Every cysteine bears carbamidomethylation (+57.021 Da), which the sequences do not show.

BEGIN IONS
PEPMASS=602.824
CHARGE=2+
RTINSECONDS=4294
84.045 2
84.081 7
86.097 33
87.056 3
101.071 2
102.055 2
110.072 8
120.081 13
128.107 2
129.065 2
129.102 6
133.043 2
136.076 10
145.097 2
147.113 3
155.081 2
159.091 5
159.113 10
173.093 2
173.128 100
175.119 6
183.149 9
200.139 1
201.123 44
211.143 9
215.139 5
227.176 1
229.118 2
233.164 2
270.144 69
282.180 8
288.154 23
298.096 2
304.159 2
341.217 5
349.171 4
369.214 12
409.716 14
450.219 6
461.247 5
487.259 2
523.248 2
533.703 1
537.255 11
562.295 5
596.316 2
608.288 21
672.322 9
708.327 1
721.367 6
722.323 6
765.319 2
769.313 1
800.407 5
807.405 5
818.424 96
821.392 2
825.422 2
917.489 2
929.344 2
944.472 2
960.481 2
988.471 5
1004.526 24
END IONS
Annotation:
147.113	y1
349.171	y3
450.219	y4
537.255	y5
608.288	y6
721.367	y7
818.424	y8
409.716	y8 2+
917.489	y9
1004.526	y10
201.123	b2
288.154	b3
129.102	y1-H2O
800.407	y8-H2O
270.144	b3-H2O
369.214	b4-H2O
173.128	a2
183.149	internal PI-CO
211.143	internal PI
282.180	internal PIA
84.081	Imm-K-NH3
86.097	Imm-L/I
Top hit: SISVPIASTSDK, 99%
Molecular formula: C51H89N13O20
Theoretical neutral mass: 1203.6347 Da
Matched intensity: 77%
Cleavages seen: 9 of 11
Protein: Perilipin-1 (PLIN1, O60240)
Location: 130-141
Taxon: Homo sapiens
Measured neutral mass: 1203.633 Da

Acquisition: Sampled organism(s): Homo sapiens. Conditions of this sample: material: omental adipose tissue; method: label-free, Q Exactive. Fragmented by HCD.